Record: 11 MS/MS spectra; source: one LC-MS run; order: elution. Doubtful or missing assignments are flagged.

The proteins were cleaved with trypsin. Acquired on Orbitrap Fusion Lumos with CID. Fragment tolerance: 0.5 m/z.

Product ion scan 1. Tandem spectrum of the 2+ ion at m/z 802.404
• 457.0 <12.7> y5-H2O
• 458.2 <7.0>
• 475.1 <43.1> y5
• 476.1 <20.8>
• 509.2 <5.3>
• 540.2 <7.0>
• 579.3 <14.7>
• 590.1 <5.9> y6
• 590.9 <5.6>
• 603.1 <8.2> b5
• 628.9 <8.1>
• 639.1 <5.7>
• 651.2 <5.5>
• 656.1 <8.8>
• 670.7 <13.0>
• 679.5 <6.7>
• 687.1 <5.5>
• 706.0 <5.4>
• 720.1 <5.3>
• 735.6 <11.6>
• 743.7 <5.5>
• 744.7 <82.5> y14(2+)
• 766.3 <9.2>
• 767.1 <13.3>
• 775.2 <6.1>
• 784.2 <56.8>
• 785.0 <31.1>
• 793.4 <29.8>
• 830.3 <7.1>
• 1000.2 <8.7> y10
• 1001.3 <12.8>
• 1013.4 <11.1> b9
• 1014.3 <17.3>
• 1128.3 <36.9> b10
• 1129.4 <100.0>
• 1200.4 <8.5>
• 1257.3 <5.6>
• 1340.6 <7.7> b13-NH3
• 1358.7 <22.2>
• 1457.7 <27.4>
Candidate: DTTERPEALDAGTVK as its M+1 isotope, secure
Modified residues: none | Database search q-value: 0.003

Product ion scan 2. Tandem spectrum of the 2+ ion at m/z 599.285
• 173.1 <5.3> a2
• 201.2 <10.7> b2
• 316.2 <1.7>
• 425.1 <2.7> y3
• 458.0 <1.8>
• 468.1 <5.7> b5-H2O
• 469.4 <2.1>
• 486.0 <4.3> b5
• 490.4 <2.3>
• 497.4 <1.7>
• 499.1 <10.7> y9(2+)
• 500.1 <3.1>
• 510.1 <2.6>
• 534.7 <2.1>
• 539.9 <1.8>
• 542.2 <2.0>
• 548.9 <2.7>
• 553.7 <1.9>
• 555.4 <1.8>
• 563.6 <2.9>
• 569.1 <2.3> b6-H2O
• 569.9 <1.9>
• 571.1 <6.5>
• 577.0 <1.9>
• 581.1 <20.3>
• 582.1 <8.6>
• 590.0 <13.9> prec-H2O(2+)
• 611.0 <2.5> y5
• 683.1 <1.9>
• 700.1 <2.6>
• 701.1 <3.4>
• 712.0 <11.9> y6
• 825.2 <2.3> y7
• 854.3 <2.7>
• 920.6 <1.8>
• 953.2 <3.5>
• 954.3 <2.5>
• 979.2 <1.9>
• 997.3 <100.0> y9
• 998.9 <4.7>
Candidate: TVN(+0.98)GITADYDK, secure
Modified residues: deamidation on N3 | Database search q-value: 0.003

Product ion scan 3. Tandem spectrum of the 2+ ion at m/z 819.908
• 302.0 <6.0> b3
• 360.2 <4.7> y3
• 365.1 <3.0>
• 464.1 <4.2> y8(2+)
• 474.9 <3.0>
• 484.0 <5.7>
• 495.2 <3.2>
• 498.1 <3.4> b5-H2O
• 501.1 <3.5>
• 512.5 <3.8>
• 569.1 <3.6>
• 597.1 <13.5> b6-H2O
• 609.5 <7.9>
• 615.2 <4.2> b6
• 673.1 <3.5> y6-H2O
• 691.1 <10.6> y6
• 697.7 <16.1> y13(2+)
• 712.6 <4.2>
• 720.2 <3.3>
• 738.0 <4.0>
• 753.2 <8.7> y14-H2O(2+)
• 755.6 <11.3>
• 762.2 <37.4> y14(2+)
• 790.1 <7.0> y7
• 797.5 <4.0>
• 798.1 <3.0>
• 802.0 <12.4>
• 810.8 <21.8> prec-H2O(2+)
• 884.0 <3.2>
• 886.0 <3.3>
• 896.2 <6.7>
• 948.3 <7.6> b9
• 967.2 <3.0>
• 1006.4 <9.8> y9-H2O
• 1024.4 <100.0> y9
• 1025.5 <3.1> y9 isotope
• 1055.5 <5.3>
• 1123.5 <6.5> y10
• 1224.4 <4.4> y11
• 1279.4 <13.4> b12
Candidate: DEGLTVPHVSEDGRK, secure
Modified residues: none | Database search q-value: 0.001 | Termini: one end was not made by the enzyme

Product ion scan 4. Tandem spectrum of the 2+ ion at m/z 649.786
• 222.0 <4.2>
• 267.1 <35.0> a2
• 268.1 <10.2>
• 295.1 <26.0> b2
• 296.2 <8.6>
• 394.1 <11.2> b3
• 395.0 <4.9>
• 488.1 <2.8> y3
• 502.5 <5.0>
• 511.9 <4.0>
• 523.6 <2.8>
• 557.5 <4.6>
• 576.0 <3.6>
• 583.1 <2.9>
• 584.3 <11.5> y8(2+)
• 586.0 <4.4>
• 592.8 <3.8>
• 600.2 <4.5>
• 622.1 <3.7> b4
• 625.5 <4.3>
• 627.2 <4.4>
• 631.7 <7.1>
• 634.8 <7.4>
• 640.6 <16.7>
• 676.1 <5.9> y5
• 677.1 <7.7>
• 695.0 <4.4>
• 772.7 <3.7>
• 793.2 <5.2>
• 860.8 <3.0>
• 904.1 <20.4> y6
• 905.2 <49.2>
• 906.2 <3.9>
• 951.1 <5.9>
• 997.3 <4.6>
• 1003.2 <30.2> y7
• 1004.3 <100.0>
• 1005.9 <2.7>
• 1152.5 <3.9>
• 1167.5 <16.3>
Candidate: MYVC(+125.05)TSC(+125.05)LK as its M+1 isotope, secure
Modified residues: N-ethylmaleimide on C4 and N-ethylmaleimide on C7 | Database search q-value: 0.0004

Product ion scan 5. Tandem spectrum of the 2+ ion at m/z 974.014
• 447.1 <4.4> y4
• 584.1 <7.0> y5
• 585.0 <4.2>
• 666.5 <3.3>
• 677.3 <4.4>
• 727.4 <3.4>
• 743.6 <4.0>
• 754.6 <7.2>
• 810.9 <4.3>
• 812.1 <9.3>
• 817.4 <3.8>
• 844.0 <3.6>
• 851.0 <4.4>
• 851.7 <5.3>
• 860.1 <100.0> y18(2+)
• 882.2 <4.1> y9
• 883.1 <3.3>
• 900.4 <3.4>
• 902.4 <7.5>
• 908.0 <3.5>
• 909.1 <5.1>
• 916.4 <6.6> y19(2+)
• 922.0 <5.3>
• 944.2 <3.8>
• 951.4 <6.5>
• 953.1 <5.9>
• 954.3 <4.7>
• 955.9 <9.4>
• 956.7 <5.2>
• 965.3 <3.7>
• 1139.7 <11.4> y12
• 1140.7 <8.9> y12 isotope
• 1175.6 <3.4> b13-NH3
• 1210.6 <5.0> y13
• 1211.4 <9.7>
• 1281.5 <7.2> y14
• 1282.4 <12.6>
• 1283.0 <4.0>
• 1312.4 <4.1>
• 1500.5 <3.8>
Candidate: NIPNLLAAGEAAGGIHGTNR as its M+1 isotope, secure
Modified residues: none | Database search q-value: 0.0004

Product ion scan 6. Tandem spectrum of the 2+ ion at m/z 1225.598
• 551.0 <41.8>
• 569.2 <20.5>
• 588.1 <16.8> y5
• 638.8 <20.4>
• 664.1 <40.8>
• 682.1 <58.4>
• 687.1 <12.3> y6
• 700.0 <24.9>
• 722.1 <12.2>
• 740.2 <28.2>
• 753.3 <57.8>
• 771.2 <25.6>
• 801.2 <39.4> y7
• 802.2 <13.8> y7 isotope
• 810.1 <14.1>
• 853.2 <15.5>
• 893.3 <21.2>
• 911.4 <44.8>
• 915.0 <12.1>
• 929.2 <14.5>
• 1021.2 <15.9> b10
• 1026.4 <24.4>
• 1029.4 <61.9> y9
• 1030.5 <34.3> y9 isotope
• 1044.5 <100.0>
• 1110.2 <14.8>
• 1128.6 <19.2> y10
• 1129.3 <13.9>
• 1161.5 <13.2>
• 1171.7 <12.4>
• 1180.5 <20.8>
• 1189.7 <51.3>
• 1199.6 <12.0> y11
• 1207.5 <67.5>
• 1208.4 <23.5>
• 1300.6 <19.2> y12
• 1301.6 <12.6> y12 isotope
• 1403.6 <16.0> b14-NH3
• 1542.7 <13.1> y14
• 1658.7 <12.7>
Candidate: SQVFSTAADNQTAVDINVVQGER as its M+1 isotope, uncertain; SQVFSTAADN(+0.98)QTAVDINVVQGER, outside chance; SQVFSTAADNQ(+0.98)TAVDINVVQGER, outside chance; SQ(+0.98)VFSTAADNQTAVDINVVQGER, outside chance

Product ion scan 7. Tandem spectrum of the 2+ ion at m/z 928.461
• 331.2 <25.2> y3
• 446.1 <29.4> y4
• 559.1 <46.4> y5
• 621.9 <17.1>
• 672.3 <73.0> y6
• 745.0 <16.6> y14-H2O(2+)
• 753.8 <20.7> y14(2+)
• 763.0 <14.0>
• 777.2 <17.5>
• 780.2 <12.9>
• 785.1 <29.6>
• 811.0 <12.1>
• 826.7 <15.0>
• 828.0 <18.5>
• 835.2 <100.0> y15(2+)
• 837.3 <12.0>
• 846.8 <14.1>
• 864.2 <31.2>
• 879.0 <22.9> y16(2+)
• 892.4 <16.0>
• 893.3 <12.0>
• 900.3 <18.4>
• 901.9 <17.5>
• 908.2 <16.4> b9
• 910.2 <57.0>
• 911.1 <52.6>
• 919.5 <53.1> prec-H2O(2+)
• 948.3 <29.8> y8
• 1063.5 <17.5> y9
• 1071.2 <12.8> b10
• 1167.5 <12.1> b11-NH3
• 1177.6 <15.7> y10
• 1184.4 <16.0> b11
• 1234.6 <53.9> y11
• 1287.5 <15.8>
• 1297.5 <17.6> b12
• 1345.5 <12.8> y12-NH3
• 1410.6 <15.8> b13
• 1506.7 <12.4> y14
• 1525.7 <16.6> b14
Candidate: VSYGSQGNDYLLLN(+0.98)GVR, secure
Modified residues: deamidation on N14 | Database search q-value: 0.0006

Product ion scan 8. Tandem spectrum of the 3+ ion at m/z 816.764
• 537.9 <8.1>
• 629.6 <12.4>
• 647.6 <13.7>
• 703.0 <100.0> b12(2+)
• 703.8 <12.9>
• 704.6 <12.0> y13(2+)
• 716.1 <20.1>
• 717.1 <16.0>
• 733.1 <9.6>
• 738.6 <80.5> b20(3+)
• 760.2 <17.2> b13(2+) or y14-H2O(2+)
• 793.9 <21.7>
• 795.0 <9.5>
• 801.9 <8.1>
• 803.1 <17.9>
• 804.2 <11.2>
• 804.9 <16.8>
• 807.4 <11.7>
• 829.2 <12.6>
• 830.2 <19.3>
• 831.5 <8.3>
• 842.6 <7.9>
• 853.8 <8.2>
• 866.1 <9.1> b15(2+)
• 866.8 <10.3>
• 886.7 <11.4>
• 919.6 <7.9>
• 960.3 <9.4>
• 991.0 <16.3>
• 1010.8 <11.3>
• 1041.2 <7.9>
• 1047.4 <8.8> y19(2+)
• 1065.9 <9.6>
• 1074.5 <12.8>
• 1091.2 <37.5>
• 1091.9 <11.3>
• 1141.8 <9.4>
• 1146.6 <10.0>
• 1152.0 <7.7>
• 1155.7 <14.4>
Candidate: HESIAQFPEIHDNVIIVNGVSK as its M+2 isotope, outside chance; HESIAQFPEIHDNVIIVN(+0.98)GVSK as its M+1 isotope, outside chance
The 1 Da shift has two readings: isotope or deamidation.

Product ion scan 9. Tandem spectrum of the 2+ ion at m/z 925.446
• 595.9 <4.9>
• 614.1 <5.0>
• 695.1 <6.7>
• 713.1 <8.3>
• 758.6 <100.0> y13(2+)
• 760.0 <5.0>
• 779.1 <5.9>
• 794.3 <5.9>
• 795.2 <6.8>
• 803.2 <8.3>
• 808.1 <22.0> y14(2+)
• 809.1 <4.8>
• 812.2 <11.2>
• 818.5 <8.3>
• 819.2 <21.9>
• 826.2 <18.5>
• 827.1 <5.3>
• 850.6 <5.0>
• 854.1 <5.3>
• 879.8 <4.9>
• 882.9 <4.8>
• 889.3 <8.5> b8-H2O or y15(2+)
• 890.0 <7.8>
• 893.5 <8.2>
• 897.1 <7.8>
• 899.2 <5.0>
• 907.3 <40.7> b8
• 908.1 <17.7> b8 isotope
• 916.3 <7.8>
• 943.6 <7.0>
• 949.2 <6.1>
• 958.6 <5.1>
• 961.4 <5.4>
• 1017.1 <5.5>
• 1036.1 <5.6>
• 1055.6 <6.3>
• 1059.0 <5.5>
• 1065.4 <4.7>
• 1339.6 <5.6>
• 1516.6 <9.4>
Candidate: AYVPLSEM(+15.99)FGYATDLR as its M+1 isotope, uncertain

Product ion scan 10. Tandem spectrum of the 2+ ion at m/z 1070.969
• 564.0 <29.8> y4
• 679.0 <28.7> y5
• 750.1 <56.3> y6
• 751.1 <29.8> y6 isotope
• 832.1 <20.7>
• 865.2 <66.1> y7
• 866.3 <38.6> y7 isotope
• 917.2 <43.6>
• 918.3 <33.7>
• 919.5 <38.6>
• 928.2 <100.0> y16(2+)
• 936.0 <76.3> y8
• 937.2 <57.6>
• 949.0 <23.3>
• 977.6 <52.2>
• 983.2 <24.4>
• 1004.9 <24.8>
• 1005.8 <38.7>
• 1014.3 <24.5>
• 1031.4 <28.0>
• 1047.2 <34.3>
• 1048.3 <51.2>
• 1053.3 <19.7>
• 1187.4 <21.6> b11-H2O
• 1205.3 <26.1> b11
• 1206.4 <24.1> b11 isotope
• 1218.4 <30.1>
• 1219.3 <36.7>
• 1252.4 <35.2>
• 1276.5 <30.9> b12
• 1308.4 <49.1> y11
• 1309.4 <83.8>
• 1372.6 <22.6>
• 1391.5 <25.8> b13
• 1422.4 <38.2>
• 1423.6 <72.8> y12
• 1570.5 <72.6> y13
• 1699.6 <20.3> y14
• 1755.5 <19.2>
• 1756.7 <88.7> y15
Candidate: VSVVGEFN(+0.98)GWEADADEMER, favoured; VSVVGEFNGWEADADEMER as its M+1 isotope, outside chance
The 1 Da shift has two readings: isotope or deamidation.

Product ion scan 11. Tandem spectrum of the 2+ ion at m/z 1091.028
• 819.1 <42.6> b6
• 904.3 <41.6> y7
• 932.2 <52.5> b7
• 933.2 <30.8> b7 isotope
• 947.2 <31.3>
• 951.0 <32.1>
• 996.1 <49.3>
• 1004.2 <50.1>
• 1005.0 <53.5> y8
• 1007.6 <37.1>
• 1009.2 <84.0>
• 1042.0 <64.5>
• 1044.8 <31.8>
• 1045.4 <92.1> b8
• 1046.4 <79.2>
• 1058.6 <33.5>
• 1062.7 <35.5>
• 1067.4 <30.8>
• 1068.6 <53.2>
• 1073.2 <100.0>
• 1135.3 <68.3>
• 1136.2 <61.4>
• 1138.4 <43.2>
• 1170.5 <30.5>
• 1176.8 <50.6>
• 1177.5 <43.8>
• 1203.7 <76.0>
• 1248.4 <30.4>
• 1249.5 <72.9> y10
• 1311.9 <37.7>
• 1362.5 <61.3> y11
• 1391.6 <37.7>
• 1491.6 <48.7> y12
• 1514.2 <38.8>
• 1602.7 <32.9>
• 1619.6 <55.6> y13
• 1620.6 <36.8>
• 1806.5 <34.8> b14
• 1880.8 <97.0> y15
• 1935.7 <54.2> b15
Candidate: YHNFQELLMTN(+0.98)DIWEVK, favoured; YHNFQELLMTNDIWEVK as its M+1 isotope, outside chance
The 1 Da shift has two readings: isotope or deamidation.